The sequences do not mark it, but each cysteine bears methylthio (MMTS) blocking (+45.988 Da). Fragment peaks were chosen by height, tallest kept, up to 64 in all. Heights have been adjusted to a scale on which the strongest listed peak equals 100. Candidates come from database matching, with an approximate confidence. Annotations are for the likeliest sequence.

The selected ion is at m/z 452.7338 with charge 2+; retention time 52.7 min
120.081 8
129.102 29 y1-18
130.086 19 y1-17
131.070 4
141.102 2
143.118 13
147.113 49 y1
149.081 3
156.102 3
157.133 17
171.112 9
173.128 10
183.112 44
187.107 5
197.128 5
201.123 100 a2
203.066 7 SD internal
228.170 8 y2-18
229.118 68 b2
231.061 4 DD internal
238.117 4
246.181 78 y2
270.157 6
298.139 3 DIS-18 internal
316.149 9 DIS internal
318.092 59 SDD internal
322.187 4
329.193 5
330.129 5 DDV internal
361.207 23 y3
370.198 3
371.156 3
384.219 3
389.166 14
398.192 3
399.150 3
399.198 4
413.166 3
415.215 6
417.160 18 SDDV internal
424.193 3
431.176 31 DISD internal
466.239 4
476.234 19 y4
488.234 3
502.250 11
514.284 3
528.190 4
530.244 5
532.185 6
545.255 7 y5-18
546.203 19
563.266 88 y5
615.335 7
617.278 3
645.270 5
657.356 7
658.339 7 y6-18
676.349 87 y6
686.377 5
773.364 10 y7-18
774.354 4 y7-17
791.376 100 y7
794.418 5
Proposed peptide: LDISDDVK
Match probability: 0.99
Runners-up: none
Modified residues: none
Molecular formula: C38H65N9O16
Calculated monoisotopic mass: 903.4549 Da
Matched intensity: 75%
Cleavages seen: 7 of 7
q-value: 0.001
Source protein: Phosphoribulokinase (AXG93_4225s1160, A0A176WTE0)
Residues: 232-239
Organism: Marchantia polymorpha
Observed mass: 903.453 Da

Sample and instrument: Organism: Marchantia polymorpha. Protein digestion was performed with trypsin. MS/MS on Orbitrap Exploris 480, fragmentation by HCD.